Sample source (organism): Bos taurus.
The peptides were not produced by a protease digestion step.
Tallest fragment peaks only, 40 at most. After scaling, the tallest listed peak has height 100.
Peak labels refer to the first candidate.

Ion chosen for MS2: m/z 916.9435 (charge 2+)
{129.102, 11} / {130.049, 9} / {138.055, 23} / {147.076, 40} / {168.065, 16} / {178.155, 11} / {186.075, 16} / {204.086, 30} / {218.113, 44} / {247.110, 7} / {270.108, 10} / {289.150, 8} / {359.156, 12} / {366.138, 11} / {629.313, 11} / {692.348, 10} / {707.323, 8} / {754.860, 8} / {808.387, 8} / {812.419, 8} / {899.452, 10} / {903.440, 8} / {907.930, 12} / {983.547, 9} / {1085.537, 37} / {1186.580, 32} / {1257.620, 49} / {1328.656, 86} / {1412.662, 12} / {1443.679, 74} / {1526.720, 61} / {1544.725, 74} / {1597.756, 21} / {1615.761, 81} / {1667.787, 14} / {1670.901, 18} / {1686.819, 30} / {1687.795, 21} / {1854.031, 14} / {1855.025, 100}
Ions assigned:
y1-NH3	130.05
y1	147.08
y2	218.11
y3	289.15
int(TAAD)	359.16
b11++	629.31
b15++	808.39
b7	812.42
b8	899.45
precursor-H2O++	907.93
b9	1085.54
b10	1186.58
b11	1257.62
b12	1328.66
b13	1443.68
b14-H2O	1526.72
b14	1544.73
b15-H2O	1597.76
b15	1615.76
b16	1686.82
Candidate peptides: {"ALNEDLRSWTAADTAAQ": "secure, 99%"}
Chemical formula: C77H121N23O29 | Calculated mass: 1831.8701 Da | Error: +1.3 ppm | Share of listed intensity explained: 66% | Cleavages seen: 10 of 16 | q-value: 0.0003